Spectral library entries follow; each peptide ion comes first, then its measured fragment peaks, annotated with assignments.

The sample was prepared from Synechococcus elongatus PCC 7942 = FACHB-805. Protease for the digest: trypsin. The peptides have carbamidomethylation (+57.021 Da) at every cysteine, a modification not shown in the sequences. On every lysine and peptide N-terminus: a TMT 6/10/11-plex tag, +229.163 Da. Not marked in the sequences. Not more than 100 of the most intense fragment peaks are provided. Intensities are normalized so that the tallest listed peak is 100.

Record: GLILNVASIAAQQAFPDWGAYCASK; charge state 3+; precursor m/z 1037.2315
110.07 / 13
120.08 / 48 (F immonium)
136.08 / 20 (Y immonium)
141.10 / 6
155.08 / 7
159.09 / 13 (W immonium)
169.10 / 11
169.13 / 33
175.12 / 16
181.10 / 9
183.15 / 13
185.09 / 8
186.09 / 10
186.12 / 8
197.13 / 15
200.10 / 16
201.12 / 7
211.14 / 9
212.10 / 7
213.09 / 20
214.12 / 6
230.17 / 100 (whole tag)
240.10 / 10
240.13 / 9
245.10 / 11
248.18 / 14
254.15 / 12 (ASI-H2O internal)
257.12 / 10
271.14 / 6 (AAQ internal)
272.16 / 6 (ASI internal)
311.14 / 11
325.19 / 9
328.16 / 11 (AQQ internal)
345.20 / 8
359.21 / 51
370.75 / 11
376.28 / 62 (y(1))
393.23 / 11
400.28 / 13 (b(2))
401.76 / 8
415.75 / 17
420.28 / 30
451.27 / 14
455.80 / 24
456.19 / 6 (PDWG internal)
463.31 / 22 (y(2))
490.25 / 7
490.31 / 17
491.30 / 8
499.32 / 11
506.32 / 12
513.36 / 24 (b(3))
523.35 / 13
534.35 / 21 (y(3))
546.85 / 18
547.28 / 13
557.83 / 18
563.34 / 9
589.25 / 6
591.38 / 9
610.38 / 8
618.35 / 8
620.36 / 78
626.44 / 23 (b(4))
638.37 / 12
646.34 / 15
694.38 / 30 (y(4))
707.43 / 69
740.49 / 61 (b(5))
778.47 / 10
790.98 / 6
801.44 / 6
802.50 / 8
809.41 / 10
830.50 / 28
835.49 / 23
839.56 / 30 (b(6))
857.44 / 28 (y(5))
901.54 / 22
910.59 / 29 (b(7))
922.49 / 7
928.48 / 14 (y(6))
945.49 / 13
951.39 / 7
979.61 / 43 (b(8)-H2O)
985.50 / 30 (y(7))
997.63 / 37 (b(8))
1015.58 / 42
1031.61 / 28
1092.70 / 17 (b(9)-H2O)
1110.71 / 14 (b(9))
1114.65 / 17
1171.58 / 22 (y(8))
1181.75 / 24 (b(10))
1227.73 / 9
1252.79 / 12 (b(11))
1286.60 / 7 (y(9))
1380.84 / 7 (b(12))
1383.66 / 57 (y(10))
1530.72 / 11 (y(11))
Chance of being right: 99%

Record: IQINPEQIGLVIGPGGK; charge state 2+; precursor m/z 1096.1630
110.07 / 16
120.08 / 5
136.08 / 5
159.09 / 2
173.15 / 7
175.12 / 15
175.16 / 2
176.16 / 5
183.15 / 6
186.15 / 4
188.16 / 3
197.13 / 4
199.11 / 4 (PE-CO internal)
207.12 / 4
211.14 / 4
212.10 / 3 (NP internal)
227.10 / 14 (PE internal)
230.17 / 90 (whole tag)
235.12 / 15
239.11 / 3
244.13 / 3
248.18 / 21
270.18 / 2 (GLV internal)
290.15 / 4
311.14 / 4
315.26 / 26 (a(1))
340.19 / 4
343.25 / 49 (b(1))
355.16 / 16 (PEQ internal)
360.28 / 3
361.22 / 3
376.28 / 18 (y(1))
387.27 / 8
408.19 / 5
433.30 / 11 (y(2))
443.32 / 10 (a(2))
468.25 / 5 (PEQI internal)
469.20 / 4 (NPEQ internal)
469.76 / 3
471.31 / 83 (b(2))
490.32 / 7 (y(3))
493.28 / 2
521.27 / 3
525.27 / 3 (PEQIG internal)
556.40 / 17 (a(3))
582.29 / 3
584.40 / 37 (b(3))
587.37 / 48 (y(4))
598.35 / 2
610.36 / 3
638.35 / 5 (PEQIGL internal)
644.39 / 100 (y(5))
653.38 / 6
670.45 / 12 (a(4))
698.44 / 66 (b(4))
737.42 / 4
757.48 / 44 (y(6))
789.41 / 4
795.49 / 3 (b(5))
800.45 / 8
856.55 / 20 (y(7))
884.47 / 3
896.54 / 4 (a(6))
907.51 / 3 (b(6)-NH3)
924.53 / 14 (b(6))
937.52 / 4
938.52 / 5
941.56 / 4
969.63 / 6 (y(8))
1022.57 / 3
1024.60 / 5 (a(7))
1026.65 / 22 (y(9))
1031.58 / 3
1038.56 / 3
1052.59 / 23 (b(7))
1079.55 / 3
1087.66 / 3 (precursor-NH3 2+)
1139.74 / 8 (y(10))
1165.68 / 12 (b(8))
1222.70 / 10 (b(9))
1242.64 / 2
1243.66 / 6
1267.79 / 4 (y(11))
1268.80 / 4 (y(11) iso1)
1308.79 / 3
1318.76 / 2 (b(10)-NH3)
1335.78 / 13 (b(10))
1434.85 / 11 (b(11))
1493.89 / 11 (y(13))
1494.89 / 15 (y(13) iso1)
1547.94 / 5 (b(12))
1548.94 / 7 (b(12) iso1)
1574.79 / 2
1575.80 / 3
1607.94 / 4 (y(14))
1608.94 / 4 (y(14) iso1)
1808.91 / 3
1809.91 / 5
2034.21 / 4
2035.20 / 5
Chance of being right: 99%

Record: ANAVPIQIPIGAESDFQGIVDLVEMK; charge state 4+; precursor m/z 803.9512
110.07 / 1
120.08 / 18 (F immonium)
136.08 / 10
143.12 / 4 (AV-CO internal)
171.11 / 4 (AV internal)
175.12 / 4
183.15 / 27 (PI-CO internal)
185.17 / 2 (IV-CO internal)
186.09 / 2 (NA internal)
197.13 / 3 (VP internal)
199.07 / 1 (ES-H2O internal)
201.09 / 1 (AE internal)
201.12 / 4 (DL-CO internal)
211.14 / 17 (PI internal)
212.10 / 2
213.09 / 2
213.16 / 1 (IV internal)
214.16 / 3 (IQ-CO internal)
215.10 / 2 (VD internal)
215.14 / 1
217.08 / 2 (ES internal)
228.17 / 7
229.12 / 4 (DL internal)
230.11 / 1
230.17 / 22 (whole tag)
235.11 / 2
242.15 / 3 (IQ internal)
248.18 / 3
258.11 / 3 (GAE internal)
268.17 / 8 (AVP internal)
276.13 / 3 (FQ internal)
289.15 / 1
293.18 / 4
301.21 / 3 (b(1))
311.21 / 4
328.19 / 3 (IVD internal)
333.16 / 2 (FQG internal)
339.20 / 34 (PIQ internal)
341.71 / 7
345.20 / 3
376.28 / 34 (y(1))
385.21 / 2 (GIVD internal)
398.25 / 2
415.25 / 6 (b(2))
417.24 / 2
440.25 / 2
442.16 / 2
452.29 / 2 (PIQI internal)
458.29 / 8 (a(3))
460.17 / 2
468.25 / 5 (PIGAE internal)
486.29 / 35 (b(3))
490.32 / 2
491.30 / 4
501.73 / 2
506.28 / 2
507.32 / 27 (y(2))
515.30 / 4
518.82 / 2
527.38 / 2
555.28 / 2 (PIGAES internal)
557.36 / 12 (a(4))
560.31 / 2
584.35 / 2
585.36 / 100 (b(4))
607.24 / 2
616.35 / 2
618.35 / 4 (y(3)-H2O)
625.30 / 1
636.36 / 37 (y(3))
640.46 / 3
646.37 / 3
665.43 / 2
670.30 / 8
682.41 / 2 (b(5))
735.30 / 2
735.43 / 18 (y(4))
739.53 / 5
744.41 / 2
767.50 / 3 (a(6))
793.41 / 2
795.49 / 17 (b(6))
812.52 / 2
817.37 / 2
848.51 / 7 (y(5))
895.56 / 3 (a(7))
916.46 / 2
923.55 / 25 (b(7))
941.54 / 2
945.43 / 2
963.54 / 11 (y(6))
971.55 / 2
1002.45 / 6
1036.64 / 10 (b(8))
1062.61 / 9 (y(7))
1087.55 / 2
1115.54 / 3
1181.69 / 3
1232.71 / 5 (y(9))
1329.63 / 3
Chance of being right: 99%

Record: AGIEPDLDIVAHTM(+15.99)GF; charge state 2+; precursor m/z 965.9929
110.07 / 98 (H immonium)
112.09 / 6
115.09 / 4
116.07 / 4
119.05 / 5
120.08 / 29 (F immonium)
133.04 / 7
136.08 / 45
141.10 / 4
158.09 / 6
169.10 / 5
169.13 / 8
173.15 / 7
175.12 / 31
176.16 / 5
181.11 / 6
183.15 / 13
185.09 / 7
186.09 / 5
186.15 / 8
188.16 / 5
193.10 / 5
195.09 / 5
197.13 / 6
199.11 / 13
201.12 / 5
209.10 / 16
211.14 / 7
212.10 / 4
213.09 / 7
214.05 / 5
221.09 / 5
227.10 / 25
229.12 / 6
230.17 / 90 (whole tag)
239.11 / 17
243.13 / 5
244.09 / 10
248.18 / 92
249.09 / 6
272.17 / 6
273.21 / 8 (a(1))
275.08 / 5
292.14 / 5 (AHT-H2O internal)
301.11 / 4
301.21 / 13 (b(1))
306.11 / 4 (TM(+15.99)G internal)
310.15 / 8 (AHT internal)
326.17 / 4 (PDL internal)
330.23 / 6 (a(2))
336.14 / 5
340.19 / 18 (IEP internal)
343.25 / 7
358.23 / 24 (b(2))
376.28 / 16
404.12 / 8
433.30 / 5
441.20 / 24 (PDLD internal)
443.32 / 11 (a(3))
471.31 / 25 (b(3))
491.28 / 5
519.82 / 5
520.78 / 5
526.24 / 13
544.25 / 11 (y(5)-CH4SO)
572.36 / 12 (a(4))
590.24 / 4 (y(5)-H2O)
597.28 / 4
600.36 / 68 (b(4))
604.36 / 6
608.25 / 11 (y(5))
624.88 / 4
633.30 / 6
675.70 / 5
718.36 / 13
730.90 / 5 (b(12) 2+)
758.42 / 4
761.87 / 5
767.43 / 7
791.45 / 6
812.44 / 33 (b(6))
828.49 / 4
883.41 / 19
925.52 / 8 (b(7))
933.99 / 5 (precursor-CH4SO 2+)
947.44 / 5
975.95 / 22
1001.59 / 12
1018.50 / 6
1019.60 / 5
1032.50 / 6
1038.63 / 9
1040.55 / 100 (b(8))
1125.63 / 5 (a(9))
1153.63 / 35 (b(9))
1224.71 / 6 (a(10))
1248.76 / 16
1252.70 / 31 (b(10))
1323.74 / 34 (b(11))
1718.98 / 5
Chance of being right: 99%

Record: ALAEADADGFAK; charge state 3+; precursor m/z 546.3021
110.07 / 23
112.09 / 8
115.09 / 7
116.07 / 7
120.07 / 6
120.08 / 64 (F immonium)
136.08 / 3
156.11 / 5
158.09 / 13
159.08 / 6
173.09 / 5
173.15 / 6
175.12 / 71
176.10 / 4
176.16 / 3
177.10 / 6
183.08 / 3
186.15 / 5
187.07 / 13
188.16 / 5
199.18 / 3
203.16 / 3
212.18 / 24
224.21 / 4
230.17 / 76 (whole tag)
234.16 / 3
241.14 / 7
247.20 / 5
248.18 / 51
271.18 / 12
273.21 / 4 (a(1))
284.18 / 4
288.20 / 7
301.21 / 12 (b(1))
301.23 / 4
310.14 / 3
330.23 / 5
331.22 / 6
358.23 / 9
371.25 / 19
376.28 / 38 (y(1))
377.24 / 3
390.21 / 3
401.29 / 3
413.30 / 7
414.29 / 17 (b(2))
420.30 / 58
421.30 / 100
423.90 / 4
424.23 / 5
426.29 / 6
430.25 / 7
431.20 / 4
431.24 / 4
447.31 / 60 (y(2))
450.80 / 10
474.27 / 4
485.33 / 26 (b(3))
514.37 / 7
515.32 / 9
524.99 / 6
537.33 / 4
537.82 / 4
565.35 / 5
576.30 / 4
577.30 / 4
578.27 / 8
578.30 / 7
579.35 / 21
586.38 / 4 (a(4))
594.38 / 8 (y(3))
614.37 / 40 (b(4))
619.36 / 5
635.34 / 9
638.89 / 11
651.40 / 10 (y(4))
652.88 / 10
685.41 / 11 (b(5))
688.40 / 9
690.39 / 13
691.35 / 4
691.39 / 17
733.45 / 4
734.45 / 5
739.94 / 4
766.43 / 5 (y(5))
769.47 / 6
774.45 / 11
800.44 / 30 (b(6))
803.47 / 8
804.48 / 18
862.50 / 5
889.48 / 3
933.54 / 18
934.54 / 21
936.55 / 22
962.52 / 4
963.53 / 22
986.50 / 6 (b(8))
1043.52 / 7 (b(9))
Chance of being right: 99%